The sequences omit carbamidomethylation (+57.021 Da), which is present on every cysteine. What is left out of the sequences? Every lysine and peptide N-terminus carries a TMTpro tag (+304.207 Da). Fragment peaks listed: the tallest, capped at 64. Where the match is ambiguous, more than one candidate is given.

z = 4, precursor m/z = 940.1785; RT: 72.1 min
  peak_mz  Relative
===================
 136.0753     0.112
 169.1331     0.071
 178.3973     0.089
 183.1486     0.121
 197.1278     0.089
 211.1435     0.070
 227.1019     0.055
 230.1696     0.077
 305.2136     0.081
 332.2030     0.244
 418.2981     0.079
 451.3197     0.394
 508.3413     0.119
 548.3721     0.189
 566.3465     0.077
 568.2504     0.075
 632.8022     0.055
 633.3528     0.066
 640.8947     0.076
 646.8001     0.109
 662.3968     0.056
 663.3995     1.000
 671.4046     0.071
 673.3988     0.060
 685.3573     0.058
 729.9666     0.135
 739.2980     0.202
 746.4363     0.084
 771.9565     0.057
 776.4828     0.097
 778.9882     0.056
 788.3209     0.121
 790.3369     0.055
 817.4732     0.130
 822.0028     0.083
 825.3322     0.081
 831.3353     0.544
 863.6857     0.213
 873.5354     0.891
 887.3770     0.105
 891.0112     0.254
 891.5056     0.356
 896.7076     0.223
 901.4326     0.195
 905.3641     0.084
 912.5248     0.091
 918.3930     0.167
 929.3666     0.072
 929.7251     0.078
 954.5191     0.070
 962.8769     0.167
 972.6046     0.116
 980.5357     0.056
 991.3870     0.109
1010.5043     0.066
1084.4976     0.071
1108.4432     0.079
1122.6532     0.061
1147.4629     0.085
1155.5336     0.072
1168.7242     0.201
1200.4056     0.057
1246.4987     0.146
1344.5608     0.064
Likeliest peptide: NHETDGGS(ph)AHGDDDDDGPHFEPVVPLPDK (prob. 95%)
Error: +0.6 ppm
Explained intensity: 52%
Source protein: E3 SUMO-protein ligase RanBP2 (RANBP2, P49792)
Species: Homo sapiens
Order taken from the database: N1-E3, T4-D5, G6-H19, F20-E21, P22-V23
Peak labels: internal PV-CO (169.13), internal PL-CO (183.15), internal PV (197.13), internal PL (211.14), internal EP (227.10), whole tag (305.21), y3 2+ (332.20), y1 (451.32), y2 (566.35), b10-H3PO4 2+ (646.80), y3 (663.40), b3 (685.36), b19 3+ (771.96), y4 (776.48), b13-H3PO4 2+ (790.34), y5 (873.54), b5 (901.43), b15-H3PO4 2+ (905.36), b23 3+ (929.37), b16-H3PO4 2+ (962.88), y6 (972.60), b17-H3PO4 2+ (991.39), b8-H3PO4 (1084.50), b19-H3PO4 2+ (1108.44), b9-H3PO4 (1155.53), y8 (1168.72), b21-H3PO4 2+ (1246.50), b23-H3PO4 2+ (1344.56)

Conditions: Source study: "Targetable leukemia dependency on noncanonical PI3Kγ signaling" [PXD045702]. Sample source (organism): Homo sapiens. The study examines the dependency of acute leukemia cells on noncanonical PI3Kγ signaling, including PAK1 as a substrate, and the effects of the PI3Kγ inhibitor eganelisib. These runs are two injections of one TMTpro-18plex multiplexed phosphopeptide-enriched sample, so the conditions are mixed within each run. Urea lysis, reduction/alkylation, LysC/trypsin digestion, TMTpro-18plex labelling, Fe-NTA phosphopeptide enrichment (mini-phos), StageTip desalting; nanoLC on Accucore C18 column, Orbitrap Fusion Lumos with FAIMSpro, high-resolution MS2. The sample: extract: phosphopeptide enrichment (Fe-NTA). Protease: trypsin. The mass spectrometer used was Orbitrap Fusion Lumos, with HCD as the fragmentation method.